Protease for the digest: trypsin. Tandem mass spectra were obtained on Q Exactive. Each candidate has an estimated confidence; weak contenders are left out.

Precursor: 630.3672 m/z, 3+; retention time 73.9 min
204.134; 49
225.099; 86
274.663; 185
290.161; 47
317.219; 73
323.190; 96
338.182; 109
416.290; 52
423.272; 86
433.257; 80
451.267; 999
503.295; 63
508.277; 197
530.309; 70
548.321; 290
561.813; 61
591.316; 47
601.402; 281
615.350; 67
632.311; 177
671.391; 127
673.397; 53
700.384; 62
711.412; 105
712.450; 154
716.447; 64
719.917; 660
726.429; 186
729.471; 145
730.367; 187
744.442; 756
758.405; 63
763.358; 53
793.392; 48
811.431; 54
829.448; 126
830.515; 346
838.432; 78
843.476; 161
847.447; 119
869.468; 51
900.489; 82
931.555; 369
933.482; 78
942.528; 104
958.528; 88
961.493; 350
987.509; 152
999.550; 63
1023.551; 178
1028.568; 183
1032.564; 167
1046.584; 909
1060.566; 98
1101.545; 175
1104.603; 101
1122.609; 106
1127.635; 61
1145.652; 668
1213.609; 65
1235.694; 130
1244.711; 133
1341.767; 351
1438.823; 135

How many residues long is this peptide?
18 residues in total.

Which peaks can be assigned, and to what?
y2+ +GK at 204.134, y3+ +L at 317.219, y4+ +V at 416.290, y6+ +GK at 601.402, y7+ +Q at 729.471, y8+ +T at 830.515, y9+ +T at 931.555, y10+ +D at 1046.584, y11+ +V at 1145.652, y12+ +V at 1244.711, y13+ +P at 1341.767, y13++ at 671.391, y14+ +P at 1438.823, y14++ at 719.917, b2+ +HS at 225.099, b3+ +L at 338.182, b4+ +L at 451.267, b5+ +P at 548.321, b5++ at 274.663, b6++ +P at 323.190, b7+ +V at 744.442, b9+ +VD at 958.528, b16++ at 843.476, y10-H2O+ at 1028.568, y11-H2O+ at 1127.635, y14-NH3++ at 711.412, b4-H2O+ at 433.257, b5-H2O+ at 530.309, b7-H2O+ at 726.429, a4+ at 423.272, a7+ at 716.447, int(PPVVD) at 508.277

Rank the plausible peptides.
HSLLPPVVDTTQGKVLGK
Estimated probability: 0.99

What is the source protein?
Carboxylesterase 1C (Ces1c, P23953), residues 19 to 36.